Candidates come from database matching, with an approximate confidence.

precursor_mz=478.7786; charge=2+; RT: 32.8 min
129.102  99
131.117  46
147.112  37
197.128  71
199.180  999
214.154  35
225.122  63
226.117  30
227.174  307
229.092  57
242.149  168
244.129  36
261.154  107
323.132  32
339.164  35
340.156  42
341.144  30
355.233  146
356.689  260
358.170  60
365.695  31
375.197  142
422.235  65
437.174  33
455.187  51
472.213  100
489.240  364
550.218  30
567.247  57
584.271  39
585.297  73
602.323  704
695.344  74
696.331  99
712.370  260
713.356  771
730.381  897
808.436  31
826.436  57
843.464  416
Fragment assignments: 129.102 is y(1)-H2O, 147.112 is y(1), 199.180 is a(2), 214.154 is internal LQ-CO, 227.174 is b(2), 229.092 is internal NN, 242.149 is internal LQ, 244.129 is y(2)-NH3, 261.154 is y(2), 355.233 is b(3), 358.170 is y(3)-NH3, 365.695 is y(6)^2, 375.197 is y(3), 422.235 is y(7)^2, 472.213 is y(4)-NH3, 489.240 is y(4), 585.297 is y(5)-NH3, 602.323 is y(5), 713.356 is y(6)-NH3, 730.381 is y(6), 826.436 is y(7)-NH3, 843.464 is y(7)
Potential peptides: {"ILQLNNNK": "99%"}
Modifications: none
Calculated monoisotopic mass: 955.5451 Da
Matched intensity: 82%
Bonds covered: 7 of 7
Taxon: Homo sapiens
Precursor neutral mass: 955.543 Da
Stretches of unproven order: none

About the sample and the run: The sample was taken from Homo sapiens. Peptide fragmentation: HCD.